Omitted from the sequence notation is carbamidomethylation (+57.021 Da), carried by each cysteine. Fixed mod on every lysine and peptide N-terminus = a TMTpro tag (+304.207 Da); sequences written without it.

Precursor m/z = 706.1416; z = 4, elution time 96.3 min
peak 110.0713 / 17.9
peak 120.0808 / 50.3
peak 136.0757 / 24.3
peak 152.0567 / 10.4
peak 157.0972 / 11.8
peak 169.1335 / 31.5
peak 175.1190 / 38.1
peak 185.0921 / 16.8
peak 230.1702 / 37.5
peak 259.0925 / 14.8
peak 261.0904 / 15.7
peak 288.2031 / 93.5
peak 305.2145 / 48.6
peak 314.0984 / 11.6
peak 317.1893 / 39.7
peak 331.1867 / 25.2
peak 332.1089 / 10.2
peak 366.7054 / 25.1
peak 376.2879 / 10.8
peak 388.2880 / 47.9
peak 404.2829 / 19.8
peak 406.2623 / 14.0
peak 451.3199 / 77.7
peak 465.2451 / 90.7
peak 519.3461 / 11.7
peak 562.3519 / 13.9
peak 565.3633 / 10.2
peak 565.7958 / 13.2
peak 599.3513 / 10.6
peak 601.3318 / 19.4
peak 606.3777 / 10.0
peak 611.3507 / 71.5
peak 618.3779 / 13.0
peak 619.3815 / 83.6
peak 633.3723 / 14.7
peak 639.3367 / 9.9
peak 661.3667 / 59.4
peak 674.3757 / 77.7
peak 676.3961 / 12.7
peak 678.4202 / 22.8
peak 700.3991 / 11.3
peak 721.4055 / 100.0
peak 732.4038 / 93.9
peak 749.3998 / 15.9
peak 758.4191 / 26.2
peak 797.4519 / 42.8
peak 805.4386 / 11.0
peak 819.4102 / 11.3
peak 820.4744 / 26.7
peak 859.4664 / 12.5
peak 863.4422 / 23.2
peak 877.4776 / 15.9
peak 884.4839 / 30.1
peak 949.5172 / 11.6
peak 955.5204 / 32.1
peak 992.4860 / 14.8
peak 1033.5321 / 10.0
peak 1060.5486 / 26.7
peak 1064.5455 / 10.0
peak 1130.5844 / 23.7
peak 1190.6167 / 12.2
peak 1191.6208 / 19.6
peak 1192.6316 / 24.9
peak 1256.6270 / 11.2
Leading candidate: TLSDVEDQKELASPVSPELR
Certainty: almost certain
Mods: only the fixed ones; Elemental formula: C110[13C]14H207N27[15N]4O42; Calculated mass: 2820.5366 Da; Cleavages seen: 15 of 19; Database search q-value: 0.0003; Species: Homo sapiens; Neutral mass: 2820.537 Da; Stretches of unproven order: Q8-E10, S16-E18
Marked peaks:
b4: 721.4055
y2: 288.2031
whole tag: 305.2145
y7: 797.4519
y1: 175.1190
y9: 955.5204
y8: 884.4839
b5: 820.4744
y5: 601.3318
b10²⁺: 877.4776
b1: 406.2623
int(DQK): 676.3961
b2: 519.3461
b6: 949.5172
y6: 700.3991
int(EDQK): 805.4386
b3: 606.3777
b7: 1064.5455
Another precursor seems to contribute: CPVAMEEADDTVAPSSTFCK (4+, m/z 706.59): y1 451.3199, y2 611.3507, b3 661.3667, b4 732.4038, y3 758.4191, y4 859.4664, b5 863.4422, b6 992.4860, y6 1033.5321, y7 1130.5844

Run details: The sample was obtained from Homo sapiens. The digesting enzyme was trypsin. Fragmentation by HCD; spectra measured on Orbitrap Exploris 480.